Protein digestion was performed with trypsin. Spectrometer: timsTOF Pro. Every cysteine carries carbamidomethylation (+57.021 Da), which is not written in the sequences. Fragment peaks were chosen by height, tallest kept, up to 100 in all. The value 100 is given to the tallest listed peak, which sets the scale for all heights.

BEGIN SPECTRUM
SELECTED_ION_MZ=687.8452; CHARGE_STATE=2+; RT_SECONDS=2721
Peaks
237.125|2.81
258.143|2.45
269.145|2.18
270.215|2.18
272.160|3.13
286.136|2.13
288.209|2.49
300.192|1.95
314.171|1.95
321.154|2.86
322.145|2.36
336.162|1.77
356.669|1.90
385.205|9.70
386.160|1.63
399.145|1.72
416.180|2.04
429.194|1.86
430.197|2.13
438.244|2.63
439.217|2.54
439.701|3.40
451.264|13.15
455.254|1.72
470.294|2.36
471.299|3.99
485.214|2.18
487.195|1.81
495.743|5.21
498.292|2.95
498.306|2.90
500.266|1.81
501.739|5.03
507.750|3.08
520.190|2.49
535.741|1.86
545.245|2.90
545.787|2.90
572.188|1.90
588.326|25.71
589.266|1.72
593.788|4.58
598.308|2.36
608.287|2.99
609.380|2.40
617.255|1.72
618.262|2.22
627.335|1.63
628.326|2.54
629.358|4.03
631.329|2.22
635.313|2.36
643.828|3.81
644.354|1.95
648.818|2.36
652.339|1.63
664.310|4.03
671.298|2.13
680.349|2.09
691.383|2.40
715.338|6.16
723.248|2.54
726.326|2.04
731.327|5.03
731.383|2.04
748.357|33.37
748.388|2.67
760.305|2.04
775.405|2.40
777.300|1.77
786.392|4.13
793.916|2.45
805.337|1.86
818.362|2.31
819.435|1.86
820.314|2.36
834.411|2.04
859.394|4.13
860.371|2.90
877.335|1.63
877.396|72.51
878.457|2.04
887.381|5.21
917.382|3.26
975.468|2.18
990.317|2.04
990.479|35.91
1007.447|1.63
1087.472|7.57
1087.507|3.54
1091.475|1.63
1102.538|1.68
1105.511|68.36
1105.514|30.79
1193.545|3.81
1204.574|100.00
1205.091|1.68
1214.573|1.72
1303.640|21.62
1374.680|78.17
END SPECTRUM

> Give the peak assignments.
y(3) +YLR 451.264, y(4) +H 588.326, y(5) +C 748.357, y(6) +E 877.396, y(7) +I 990.479, y(7)^2+ 495.743, y(8) +D 1105.511, y(9) +V 1204.574, y(10) +V 1303.640, b(4) 385.205, b(5) +I 498.292, b(6) +E 627.335, b(9) +CHY 1087.472, y(5)-NH3 731.327, y(6)-H2O 859.394, y(6)-NH3 860.371, y(6)-H2O^2+ 430.197, y(8)-H2O 1087.507, y(9)-H2O^2+ 593.788, a(5) 470.294, p 1374.680, int. VVD 314.171

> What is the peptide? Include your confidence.
AVVDIECHYLR 99%